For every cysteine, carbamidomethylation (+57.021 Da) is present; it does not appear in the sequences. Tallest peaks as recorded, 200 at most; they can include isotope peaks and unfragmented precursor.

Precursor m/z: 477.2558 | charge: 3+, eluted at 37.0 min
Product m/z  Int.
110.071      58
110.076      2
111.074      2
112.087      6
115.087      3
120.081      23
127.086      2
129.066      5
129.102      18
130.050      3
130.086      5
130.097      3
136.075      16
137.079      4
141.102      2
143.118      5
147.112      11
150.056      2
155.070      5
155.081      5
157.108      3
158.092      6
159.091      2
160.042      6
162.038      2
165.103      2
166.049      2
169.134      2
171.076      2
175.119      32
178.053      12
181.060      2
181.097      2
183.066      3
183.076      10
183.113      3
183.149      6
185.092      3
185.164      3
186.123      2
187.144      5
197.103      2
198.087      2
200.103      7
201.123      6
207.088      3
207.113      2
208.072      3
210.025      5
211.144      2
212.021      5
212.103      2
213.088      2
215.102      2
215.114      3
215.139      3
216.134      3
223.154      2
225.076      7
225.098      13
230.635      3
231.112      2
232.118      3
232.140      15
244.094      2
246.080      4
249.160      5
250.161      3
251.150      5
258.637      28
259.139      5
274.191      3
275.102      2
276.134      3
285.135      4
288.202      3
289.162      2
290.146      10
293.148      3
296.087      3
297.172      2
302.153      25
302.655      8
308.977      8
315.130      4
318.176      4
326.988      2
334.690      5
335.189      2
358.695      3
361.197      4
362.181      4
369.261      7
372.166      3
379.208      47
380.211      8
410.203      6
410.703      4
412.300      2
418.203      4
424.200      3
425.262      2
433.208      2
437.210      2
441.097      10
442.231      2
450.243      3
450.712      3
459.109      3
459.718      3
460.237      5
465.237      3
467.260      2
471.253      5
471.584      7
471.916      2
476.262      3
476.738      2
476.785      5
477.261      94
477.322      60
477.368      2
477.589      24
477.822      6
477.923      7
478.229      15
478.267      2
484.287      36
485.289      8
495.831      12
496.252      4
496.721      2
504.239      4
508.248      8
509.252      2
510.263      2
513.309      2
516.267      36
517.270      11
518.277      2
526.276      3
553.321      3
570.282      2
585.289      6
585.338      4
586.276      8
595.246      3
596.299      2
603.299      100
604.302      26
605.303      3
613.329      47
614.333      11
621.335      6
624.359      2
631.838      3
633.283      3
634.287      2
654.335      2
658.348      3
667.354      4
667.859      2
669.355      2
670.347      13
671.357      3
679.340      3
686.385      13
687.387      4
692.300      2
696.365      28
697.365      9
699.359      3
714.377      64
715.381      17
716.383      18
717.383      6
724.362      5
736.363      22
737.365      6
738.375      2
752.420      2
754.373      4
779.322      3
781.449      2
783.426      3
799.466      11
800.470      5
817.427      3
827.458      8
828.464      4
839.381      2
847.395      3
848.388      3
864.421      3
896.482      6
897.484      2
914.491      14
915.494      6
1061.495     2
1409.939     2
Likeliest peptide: RIVDETISHFGR 0.99
PTMs: none
Theoretical neutral mass: 1428.7474 Da
Precursor mass error: -1.3 ppm
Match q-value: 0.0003
Observed mass: 1428.746 Da
Order not fixed by the main ion series: R1-V3
Peaks accounted for:
110.071  H immonium
111.074  H immonium 13C
112.087  R-NH3 immonium
120.081  F immonium
127.086  b2-NH3++
157.108  y1-H2O
158.092  y1-NH3
175.119  y1
183.113  int. IS-H2O
187.144  int. TI-CO
197.103  int. SH-CO
201.123  int. IS
207.088  int. SH-H2O
215.102  int. VD
215.114  y2-NH3
215.139  int. TI
225.098  int. SH
232.140  y2
258.637  y4++
259.139  y4++ 13C
285.135  int. HF
293.148  y5-H2O++
302.153  y5++
302.655  y5++ 13C
358.695  y6++
361.197  y3-H2O
362.181  y3-NH3
369.261  b3
372.166  int. SHF
379.208  y3
380.211  y3 13C
467.260  b4-NH3
471.253  precursor-H2O+++
471.584  precursor-NH3+++
471.916  precursor-NH3+++ 13C
484.287  b4
485.289  b4 13C
516.267  y4
517.270  y4 13C
518.277  y4 13C2
526.276  b9++
585.289  y5-H2O
585.338  a5
586.276  y5-NH3
596.299  b5-NH3
603.299  y5
604.302  y5 13C
605.303  y5 13C2
613.329  b5
614.333  b5 13C
686.385  a6
687.387  a6 13C
696.365  b6-H2O
697.365  b6-H2O 13C
699.359  y6-NH3
714.377  b6
715.381  precursor++
716.383  y6
717.383  y6 13C
799.466  a7
800.470  a7 13C
817.427  y7
827.458  b7
828.464  b7 13C
896.482  b8-H2O
897.484  b8-H2O 13C
914.491  b8
915.494  b8 13C
1061.495  y9

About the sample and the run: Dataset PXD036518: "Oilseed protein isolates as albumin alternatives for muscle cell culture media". Conditions of this sample: organism: Brassica napus; material: rapeseed protein isolate; extract: alkaline extraction, acid precipitation, soluble at pH 7.2, ultrafiltration 3 kDa. The enzyme used for digestion was trypsin. How were the spectra acquired? On Orbitrap Exploris 480, using HCD.